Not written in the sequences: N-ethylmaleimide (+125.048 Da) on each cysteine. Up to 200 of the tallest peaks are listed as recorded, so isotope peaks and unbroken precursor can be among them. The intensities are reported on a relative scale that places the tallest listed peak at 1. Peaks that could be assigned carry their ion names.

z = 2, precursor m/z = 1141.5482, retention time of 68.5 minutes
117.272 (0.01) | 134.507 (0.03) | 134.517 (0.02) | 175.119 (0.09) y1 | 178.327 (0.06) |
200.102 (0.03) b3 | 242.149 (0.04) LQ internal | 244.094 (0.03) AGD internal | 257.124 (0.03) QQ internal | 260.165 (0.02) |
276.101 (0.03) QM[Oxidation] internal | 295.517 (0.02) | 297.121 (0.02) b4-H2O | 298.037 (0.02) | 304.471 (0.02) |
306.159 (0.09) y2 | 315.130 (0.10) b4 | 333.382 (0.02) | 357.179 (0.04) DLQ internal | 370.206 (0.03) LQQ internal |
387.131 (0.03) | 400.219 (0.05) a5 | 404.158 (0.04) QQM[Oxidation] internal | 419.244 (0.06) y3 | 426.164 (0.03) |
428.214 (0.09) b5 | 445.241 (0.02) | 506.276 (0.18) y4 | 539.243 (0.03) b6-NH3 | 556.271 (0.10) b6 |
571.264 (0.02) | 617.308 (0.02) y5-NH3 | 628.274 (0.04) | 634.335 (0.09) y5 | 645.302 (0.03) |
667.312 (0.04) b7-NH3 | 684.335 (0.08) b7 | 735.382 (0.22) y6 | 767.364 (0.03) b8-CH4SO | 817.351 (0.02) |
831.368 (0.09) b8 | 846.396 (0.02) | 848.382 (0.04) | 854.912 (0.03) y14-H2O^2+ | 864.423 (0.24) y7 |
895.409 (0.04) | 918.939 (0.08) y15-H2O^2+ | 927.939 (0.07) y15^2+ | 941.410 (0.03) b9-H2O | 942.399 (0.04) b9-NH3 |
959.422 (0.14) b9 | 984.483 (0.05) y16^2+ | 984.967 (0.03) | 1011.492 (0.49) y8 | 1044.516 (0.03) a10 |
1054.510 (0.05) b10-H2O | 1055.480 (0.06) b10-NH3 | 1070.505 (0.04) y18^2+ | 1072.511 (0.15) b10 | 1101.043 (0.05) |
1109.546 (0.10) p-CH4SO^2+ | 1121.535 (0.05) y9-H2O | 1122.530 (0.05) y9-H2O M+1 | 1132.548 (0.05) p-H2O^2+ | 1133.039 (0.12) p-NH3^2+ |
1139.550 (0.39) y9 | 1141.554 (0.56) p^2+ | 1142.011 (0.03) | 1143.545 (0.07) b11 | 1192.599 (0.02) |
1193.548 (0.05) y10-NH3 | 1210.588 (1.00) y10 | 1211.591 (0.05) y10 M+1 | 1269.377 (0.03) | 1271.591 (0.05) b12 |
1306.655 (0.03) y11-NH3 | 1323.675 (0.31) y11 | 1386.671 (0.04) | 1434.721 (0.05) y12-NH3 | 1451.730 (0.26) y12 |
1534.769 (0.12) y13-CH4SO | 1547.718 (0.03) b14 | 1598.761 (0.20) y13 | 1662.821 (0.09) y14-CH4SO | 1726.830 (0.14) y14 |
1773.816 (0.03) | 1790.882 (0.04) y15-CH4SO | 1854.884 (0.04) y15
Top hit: AAGDLQQM[Oxidation]QIAQFETQSLMR - 99%
Molecular formula: C95H156N28O33S2; Theoretical neutral mass: 2281.0831 Da; Explained intensity: 90%; Order not fixed by the main ion series: none

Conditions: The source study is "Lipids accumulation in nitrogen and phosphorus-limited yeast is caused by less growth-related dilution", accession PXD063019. The study covers Yarrowia lipolytica and Rhodotorula toruloides. Conditions of this sample: strain: IFO0880; material: cells; method: label-free data-dependent acquisition, Orbitrap Fusion Lumos. The proteins had been digested by trypsin. The method of fragmentation was HCD.